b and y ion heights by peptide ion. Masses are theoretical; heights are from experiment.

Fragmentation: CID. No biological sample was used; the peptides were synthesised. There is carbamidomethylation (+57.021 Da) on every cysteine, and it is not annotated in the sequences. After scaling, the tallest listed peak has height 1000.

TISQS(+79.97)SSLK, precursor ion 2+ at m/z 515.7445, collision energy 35
215.139; 140 b2 / 347.229; 120 y3 / 408.679; 800 y7 2+ / 430.230; 550 b4 / 465.221; 270 y8 2+
601.259; 20 y5 / 684.260; 160 b6 / 771.292; 20 b7 / 816.350; 1000 y7 / 884.376; 120 b8

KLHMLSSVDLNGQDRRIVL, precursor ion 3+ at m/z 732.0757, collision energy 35
250.681; 30 y4 2+ / 328.732; 197 y5 2+ / 379.245; 30 b3 / 478.785; 15 y8 2+ / 510.286; 61 b4
535.807; 45 y9 2+ / 592.349; 666 y10 2+ / 619.832; 15 b11 2+ / 623.370; 61 b5 / 648.342; 30 b12 2+
649.862; 45 y11 2+ / 656.457; 121 y5 / 699.397; 76 y12 2+ / 710.402; 136 b6 / 742.913; 121 y13 2+
769.885; 61 b14 2+ / 786.429; 500 y14 2+ / 842.971; 848 y15 2+ / 847.936; 15 b15 2+ / 896.502; 30 b8
899.542; 30 y7 / 908.491; 1000 y16 2+ / 977.020; 757 y17 2+ / 982.528; 30 b17 2+ / 1011.529; 136 b9
1032.063; 61 b18 2+ / 1033.562; 212 y18 2+ / 1538.763; 30 b14

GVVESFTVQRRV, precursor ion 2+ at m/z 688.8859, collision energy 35
496.785; 1000 y8 2+ / 610.841; 77 y10 2+ / 630.346; 615 b11 2+ / 657.415; 77 y5 / 1103.584; 77 b10

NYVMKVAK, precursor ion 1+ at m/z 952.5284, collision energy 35
278.114; 30 b2 / 377.182; 350 b3 / 445.313; 50 y4 / 508.222; 120 b4 / 576.354; 110 y5
636.317; 110 b5 / 675.422; 50 y6 / 735.386; 1000 b6 / 806.423; 590 b7 / 838.486; 20 y7

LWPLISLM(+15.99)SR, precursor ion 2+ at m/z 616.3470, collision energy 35
262.151; 10 y2 / 300.171; 320 b2 / 397.223; 10 b3 / 409.186; 40 y3 / 466.765; 900 y8 2+
510.307; 30 b4 / 522.270; 40 y4 / 559.805; 20 y9 2+ / 609.302; 100 y5 / 623.392; 20 b5
710.424; 30 b6 / 722.387; 70 y6 / 823.508; 20 b7 / 835.471; 20 y7 / 932.523; 1000 y8
970.543; 20 b8

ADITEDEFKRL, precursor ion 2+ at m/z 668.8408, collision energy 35
288.203; 90 y2 / 300.155; 30 b3 / 401.203; 60 b4 / 404.222; 30 y6 2+ / 416.298; 60 y3
468.743; 80 y7 2+ / 519.267; 320 y8 2+ / 525.243; 50 b9 2+ / 530.246; 60 b5 / 563.366; 130 y4
575.809; 1000 y9 2+ / 603.293; 340 b10 2+ / 633.322; 170 y10 2+ / 645.273; 160 b6 / 692.409; 220 y5
774.315; 170 b7 / 807.436; 290 y6 / 921.384; 40 b8 / 936.479; 250 y7 / 1037.526; 260 y8
1049.479; 10 b9 / 1150.610; 20 y9

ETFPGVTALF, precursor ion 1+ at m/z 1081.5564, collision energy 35
451.255; 10 y4 / 532.240; 30 b5 / 550.324; 10 y5 / 631.309; 140 b6 / 704.398; 1000 y7
732.356; 80 b7 / 803.393; 230 b8 / 851.466; 300 y8 / 916.477; 770 b9

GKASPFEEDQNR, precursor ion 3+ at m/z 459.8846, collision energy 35
145.085; 20 y2 2+ / 175.119; 210 y1 / 186.124; 30 b2 / 209.114; 100 y3 2+ / 221.126; 10 b5 2+
257.161; 20 b3 / 266.627; 170 y4 2+ / 289.162; 270 y2 / 294.661; 230 b6 2+ / 331.149; 320 y5 2+
344.193; 210 b4 / 359.182; 1000 b7 2+ / 395.670; 190 y6 2+ / 417.220; 500 y3 / 423.703; 970 b8 2+
441.246; 930 b5 / 469.204; 20 y7 2+ / 481.217; 310 b9 2+ / 517.731; 100 y8 2+ / 532.247; 880 y4
545.246; 270 b10 2+ / 561.247; 80 y9 2+ / 588.314; 820 b6 / 596.765; 150 y10 2+ / 602.267; 110 b11 2+
660.813; 120 y11 2+ / 661.290; 840 y5 / 717.357; 390 b7 / 790.333; 110 y6 / 846.399; 50 b8
961.426; 10 b9

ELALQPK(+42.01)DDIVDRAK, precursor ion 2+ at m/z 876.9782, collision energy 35
314.171; 60 b3 / 374.251; 90 y3 / 427.255; 30 b4 / 489.278; 30 y4 / 555.314; 50 b5
588.346; 40 y5 / 599.825; 140 y10 2+ / 663.854; 30 y11 2+ / 701.430; 130 y6 / 720.396; 100 y12 2+
755.915; 130 y13 2+ / 803.925; 30 b14 2+ / 812.457; 90 y14 2+ / 816.457; 210 y7 / 822.472; 10 b7
931.484; 50 y8 / 937.499; 40 b8 / 1052.526; 60 b9 / 1101.590; 20 y9 / 1165.610; 20 b10
1198.643; 1000 y10 / 1264.678; 10 b11 / 1326.701; 70 y11 / 1379.705; 30 b12 / 1439.785; 20 y12
1606.844; 10 b14

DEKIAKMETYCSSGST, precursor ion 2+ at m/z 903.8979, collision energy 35
351.151; 30 y4 / 373.172; 90 b3 / 438.183; 80 y5 / 486.256; 360 b4 / 557.293; 350 b5
598.214; 380 y6 / 605.295; 10 b10 2+ / 625.755; 30 y11 2+ / 661.274; 20 y12 2+ / 685.388; 270 b6
717.816; 30 y13 2+ / 728.826; 90 b12 2+ / 761.277; 300 y7 / 772.342; 240 b13 2+ / 781.863; 520 y14 2+
800.853; 240 b14 2+ / 816.428; 290 b7 / 844.369; 620 b15 2+ / 846.384; 1000 y15 2+ / 862.325; 320 y8
945.471; 570 b8 / 991.367; 130 y9 / 1046.519; 390 b9 / 1122.408; 260 y10 / 1209.582; 920 b10
1250.503; 440 y11 / 1321.540; 560 y12 / 1369.613; 410 b11 / 1434.624; 260 y13 / 1456.645; 140 b12
1543.677; 30 b13 / 1600.698; 30 b14

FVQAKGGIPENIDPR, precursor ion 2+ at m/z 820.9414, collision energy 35
272.172; 620 y2 / 375.203; 50 b3 / 401.235; 10 b8 2+ / 446.240; 70 b4 / 500.283; 10 y4
574.335; 30 b5 / 614.326; 40 y5 / 631.356; 40 b6 / 688.378; 20 b7 / 697.873; 20 y13 2+
747.407; 30 y14 2+ / 801.462; 210 b8 / 840.421; 220 y7 / 953.505; 20 y8 / 1010.527; 50 y9
1027.557; 20 b10 / 1067.548; 220 y10 / 1141.600; 20 b11 / 1195.643; 20 y11 / 1254.684; 30 b12
1266.680; 20 y12 / 1369.711; 1000 b13

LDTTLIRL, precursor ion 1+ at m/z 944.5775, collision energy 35
544.298; 20 b5 / 615.419; 10 y5 / 657.382; 10 b6 / 716.466; 1000 y6 / 813.483; 100 b7
831.493; 300 y7

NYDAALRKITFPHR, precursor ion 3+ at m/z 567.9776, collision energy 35
175.119; 50 y1 / 205.119; 10 y3 2+ / 278.653; 340 y4 2+ / 312.178; 20 y2 / 329.177; 50 y5 2+
385.719; 20 y6 2+ / 393.140; 50 b3 / 402.704; 10 b7 2+ / 409.231; 420 y3 / 449.767; 10 y7 2+
464.178; 20 b4 / 466.751; 140 b8 2+ / 523.293; 770 b9 2+ / 527.817; 50 y8 2+ / 535.215; 60 b5
556.299; 650 y4 / 573.817; 10 b10 2+ / 619.878; 20 y10 2+ / 647.351; 190 b11 2+ / 648.299; 70 b6
655.396; 20 y11 2+ / 657.347; 950 y5 / 695.878; 70 b12 2+ / 712.910; 1000 y12 2+ / 764.407; 120 b13 2+
770.431; 580 y6 / 794.441; 190 y13 2+ / 932.495; 30 b8 / 1045.579; 30 b9